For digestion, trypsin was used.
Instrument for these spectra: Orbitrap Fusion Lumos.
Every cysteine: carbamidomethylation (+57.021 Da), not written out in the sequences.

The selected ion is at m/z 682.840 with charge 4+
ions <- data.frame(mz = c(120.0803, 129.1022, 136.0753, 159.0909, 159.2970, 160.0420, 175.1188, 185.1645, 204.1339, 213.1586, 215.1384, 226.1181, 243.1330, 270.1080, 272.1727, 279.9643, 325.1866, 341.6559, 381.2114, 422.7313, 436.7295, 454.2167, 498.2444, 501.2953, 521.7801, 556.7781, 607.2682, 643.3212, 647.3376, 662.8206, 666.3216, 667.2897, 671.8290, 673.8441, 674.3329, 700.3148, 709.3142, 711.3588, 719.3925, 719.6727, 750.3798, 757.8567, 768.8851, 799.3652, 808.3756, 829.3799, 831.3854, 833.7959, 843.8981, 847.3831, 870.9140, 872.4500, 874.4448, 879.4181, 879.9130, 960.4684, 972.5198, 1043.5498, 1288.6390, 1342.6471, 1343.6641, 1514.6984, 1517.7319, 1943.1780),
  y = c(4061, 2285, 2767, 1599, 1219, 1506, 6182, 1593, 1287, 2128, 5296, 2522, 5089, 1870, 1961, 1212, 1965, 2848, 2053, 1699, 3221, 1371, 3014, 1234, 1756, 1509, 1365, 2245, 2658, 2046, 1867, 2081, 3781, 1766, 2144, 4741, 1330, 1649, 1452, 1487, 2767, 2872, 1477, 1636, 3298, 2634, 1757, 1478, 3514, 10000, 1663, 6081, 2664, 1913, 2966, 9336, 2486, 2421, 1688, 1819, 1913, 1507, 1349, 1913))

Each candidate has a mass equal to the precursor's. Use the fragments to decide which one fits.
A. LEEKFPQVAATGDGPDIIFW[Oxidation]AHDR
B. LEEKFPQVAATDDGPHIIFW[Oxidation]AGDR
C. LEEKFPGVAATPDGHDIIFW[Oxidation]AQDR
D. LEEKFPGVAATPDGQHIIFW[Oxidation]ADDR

Option A: LEEKFPQVAATGDGPDIIFW[Oxidation]AHDR. In terms of matched b and y ions, the counts are 18 for A, 11 for B, 7 for C and 7 for D.

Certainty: 90%
Peak assignments: {"y6": 847.38, "y7": 960.47, "y1": 175.12, "b7": 872.45, "a2": 215.14, "b2": 243.13, "y5": 700.31, "imm. F": 120.08, "y11++": 671.83, "y15++": 843.90, "y14++": 808.38, "b7++": 436.73, "y4": 498.24, "y16++ iso1": 879.91, "y13++": 757.86, "y5-H2O++": 341.66, "b5": 647.34, "y6-H2O": 829.38, "int PQ": 226.12, "y10++": 643.32, "y11-H2O++": 662.82, "int PQV": 325.19, "y16++": 879.42, "int DGP": 270.11, "y11": 1342.65, "b9++": 521.78, "y14-H2O++": 799.37, "imm. W": 159.09, "y13": 1514.70}